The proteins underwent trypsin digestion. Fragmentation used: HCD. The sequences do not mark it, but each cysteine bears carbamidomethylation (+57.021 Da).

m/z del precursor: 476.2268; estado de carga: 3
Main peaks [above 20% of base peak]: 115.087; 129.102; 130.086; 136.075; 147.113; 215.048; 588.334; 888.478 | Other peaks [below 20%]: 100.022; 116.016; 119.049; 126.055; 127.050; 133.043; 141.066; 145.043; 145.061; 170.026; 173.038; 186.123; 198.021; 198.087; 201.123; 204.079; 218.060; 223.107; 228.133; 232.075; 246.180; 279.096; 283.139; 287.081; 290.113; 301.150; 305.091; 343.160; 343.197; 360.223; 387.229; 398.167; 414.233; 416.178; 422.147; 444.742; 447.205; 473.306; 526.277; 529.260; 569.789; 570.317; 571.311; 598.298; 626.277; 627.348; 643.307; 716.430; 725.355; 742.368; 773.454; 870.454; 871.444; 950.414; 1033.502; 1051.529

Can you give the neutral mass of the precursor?
1425.659 Da, the result of (m/z minus 1.00728) times 3.

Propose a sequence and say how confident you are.
ACGSYN[+0.9840]GKDINVK - 99%

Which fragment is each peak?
{"147.11": "y1", "246.18": "y2", "360.22": "y3", "473.31": "y4", "588.33": "y5", "716.43": "y6", "773.45": "y7", "387.23": "y7^2", "888.48": "y8", "444.74": "y8^2", "1051.53": "y9", "526.28": "y9^2", "569.79": "y10^2", "598.30": "y11^2", "232.08": "b2", "129.10": "y1-H2O", "130.09": "y1-NH3", "343.20": "y3-NH3", "570.32": "y5-H2O", "571.31": "y5-NH3", "871.44": "y8-NH3", "204.08": "a2", "127.05": "internal GS-H2O", "145.06": "internal GS", "186.12": "internal GK", "218.06": "internal CG", "228.13": "internal IN", "279.10": "internal YN[+0.9840]", "287.08": "internal CGS-H2O", "301.15": "internal N[+0.9840]GK", "305.09": "internal CGS", "343.16": "internal DIN", "414.23": "internal GKDI", "416.18": "internal N[+0.9840]GKD", "133.04": "C(cam) immonium", "136.08": "Y immonium"}

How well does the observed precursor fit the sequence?
Since the calculated m/z is 476.2259, the error works out to +1.9 ppm.

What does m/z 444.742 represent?
It is y8^2 at m/z 444.742: the last 8 residues (NGKDINVK), charge 2+.